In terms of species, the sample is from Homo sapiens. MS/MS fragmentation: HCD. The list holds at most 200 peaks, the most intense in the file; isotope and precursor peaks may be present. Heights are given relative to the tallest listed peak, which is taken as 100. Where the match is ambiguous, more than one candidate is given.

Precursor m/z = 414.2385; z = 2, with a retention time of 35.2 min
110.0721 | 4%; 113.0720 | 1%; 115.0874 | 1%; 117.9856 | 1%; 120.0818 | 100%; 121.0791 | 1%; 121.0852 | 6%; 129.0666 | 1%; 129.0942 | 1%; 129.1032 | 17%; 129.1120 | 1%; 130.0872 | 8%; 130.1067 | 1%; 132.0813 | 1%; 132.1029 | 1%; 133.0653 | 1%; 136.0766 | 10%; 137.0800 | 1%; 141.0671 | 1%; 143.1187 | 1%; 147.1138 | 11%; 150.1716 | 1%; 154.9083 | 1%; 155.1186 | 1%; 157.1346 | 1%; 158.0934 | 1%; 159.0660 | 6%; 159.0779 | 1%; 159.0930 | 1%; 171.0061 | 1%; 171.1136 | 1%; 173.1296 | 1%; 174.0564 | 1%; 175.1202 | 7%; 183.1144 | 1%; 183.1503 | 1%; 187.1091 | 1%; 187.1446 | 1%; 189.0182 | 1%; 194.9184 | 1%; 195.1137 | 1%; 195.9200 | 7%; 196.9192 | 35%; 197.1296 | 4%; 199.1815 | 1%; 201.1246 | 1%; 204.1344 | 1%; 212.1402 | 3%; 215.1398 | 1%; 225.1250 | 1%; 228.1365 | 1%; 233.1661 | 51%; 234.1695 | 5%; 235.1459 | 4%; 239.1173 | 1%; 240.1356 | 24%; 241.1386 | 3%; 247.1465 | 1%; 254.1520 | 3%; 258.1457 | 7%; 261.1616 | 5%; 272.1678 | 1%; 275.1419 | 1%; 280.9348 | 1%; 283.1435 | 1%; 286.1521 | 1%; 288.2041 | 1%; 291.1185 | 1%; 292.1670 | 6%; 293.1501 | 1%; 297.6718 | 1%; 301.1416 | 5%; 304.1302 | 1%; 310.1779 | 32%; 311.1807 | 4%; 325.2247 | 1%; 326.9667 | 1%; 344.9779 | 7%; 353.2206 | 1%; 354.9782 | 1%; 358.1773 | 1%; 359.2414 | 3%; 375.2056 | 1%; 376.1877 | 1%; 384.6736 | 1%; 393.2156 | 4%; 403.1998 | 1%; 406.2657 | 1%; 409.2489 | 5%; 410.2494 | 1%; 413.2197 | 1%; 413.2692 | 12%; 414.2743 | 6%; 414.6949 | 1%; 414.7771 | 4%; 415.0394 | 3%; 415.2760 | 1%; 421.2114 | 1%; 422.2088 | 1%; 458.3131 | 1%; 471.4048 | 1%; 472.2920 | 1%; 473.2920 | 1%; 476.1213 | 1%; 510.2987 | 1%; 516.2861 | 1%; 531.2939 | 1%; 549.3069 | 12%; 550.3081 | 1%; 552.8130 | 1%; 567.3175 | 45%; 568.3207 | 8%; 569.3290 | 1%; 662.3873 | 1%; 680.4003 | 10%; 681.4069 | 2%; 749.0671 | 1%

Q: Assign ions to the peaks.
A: 147.1138 -> y1; 310.1779 -> y2; 409.2489 -> y3; 510.2987 -> y4; 567.3175 -> y5; 680.4003 -> y6; 261.1616 -> b2; 129.1032 -> y1-18; 130.0872 -> y1-17; 292.1670 -> y2-18; 293.1501 -> y2-17; 549.3069 -> y5-18; 662.3873 -> y6-18; 233.1661 -> a2; 141.0671 -> int GT-18; 143.1187 -> int LG-28; 159.0779 -> int GT; 171.1136 -> int LG; 173.1296 -> int TV-28; 183.1144 -> int TV-18; 201.1246 -> int TV; 240.1356 -> int GTV-18; 258.1457 -> int GTV; 421.2114 -> int GTVY; 120.0818 -> immonium F; 136.0766 -> immonium Y; 121.0852 -> immonium F 13C; 130.1067 -> y1-18 13C; 137.0800 -> immonium Y 13C; 234.1695 -> a2 13C; 241.1386 -> int GTV-18 13C; 311.1807 -> y2 13C; 410.2494 -> y3 13C; 550.3081 -> y5-18 13C; 568.3207 -> y5 13C; 569.3290 -> y5 13C2; 681.4069 -> y6 13C

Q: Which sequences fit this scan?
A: FLGTVYK (99%)